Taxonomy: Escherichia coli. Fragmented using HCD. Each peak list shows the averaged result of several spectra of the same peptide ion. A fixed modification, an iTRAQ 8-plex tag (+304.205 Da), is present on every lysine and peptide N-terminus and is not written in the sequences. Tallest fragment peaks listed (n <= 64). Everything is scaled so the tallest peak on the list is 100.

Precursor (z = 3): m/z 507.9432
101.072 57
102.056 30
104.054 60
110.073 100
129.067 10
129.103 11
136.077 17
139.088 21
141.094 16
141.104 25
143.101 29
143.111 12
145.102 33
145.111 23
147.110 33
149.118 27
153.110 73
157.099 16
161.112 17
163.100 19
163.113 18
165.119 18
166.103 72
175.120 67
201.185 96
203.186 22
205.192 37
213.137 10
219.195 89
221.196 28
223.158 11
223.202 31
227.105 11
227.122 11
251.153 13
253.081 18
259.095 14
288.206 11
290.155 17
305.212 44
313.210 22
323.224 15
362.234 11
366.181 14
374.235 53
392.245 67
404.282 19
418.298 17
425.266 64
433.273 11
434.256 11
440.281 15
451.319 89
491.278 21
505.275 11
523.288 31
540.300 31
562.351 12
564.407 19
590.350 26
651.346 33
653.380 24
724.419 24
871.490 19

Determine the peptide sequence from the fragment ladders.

The precursor ion at m/z 507.9432 carries charge 3+, so its neutral mass is 1520.808 Da.

y series | from C-terminus | start H2O + H+ (19.018):
y1 175.120: +156.102 = R
y2 288.206: +113.086 = L/I
y3 425.266: +137.060 = H
y4 540.300: +115.034 = D
y5 653.380: +113.080 = L/I
y6 724.419: +71.039 = A
y7 871.490: +147.071 = F
The whole peptide (MH+) lies 650.33 above the last y ion, matching a gap, not read here

b ions: N-terminus first, starting mass one proton (1.007):
b1 392.245: +391.238 = S with the terminal +304.21
b2 523.288: +131.043 = M
b3 651.346: +128.058 = Q

Result: SMQFALDHLR, 1520.808 Da (calculated). The steps do not tell L from I, so the letters chosen there are not shown by the ladders.

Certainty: very high
Peak annotations: 101.072: immonium Q; 104.054: immonium M; 110.073: immonium H; 175.120: y1; 213.137: y3++; 288.206: y2; 305.212: cleaved tag; 366.181: int. LDH; 392.245: b1; 425.266: y3; 491.278: y8-H2O++; 505.275: b2-H2O; 523.288: b2; 540.300: y4; 651.346: b3; 653.380: y5; 724.419: y6; 871.490: y7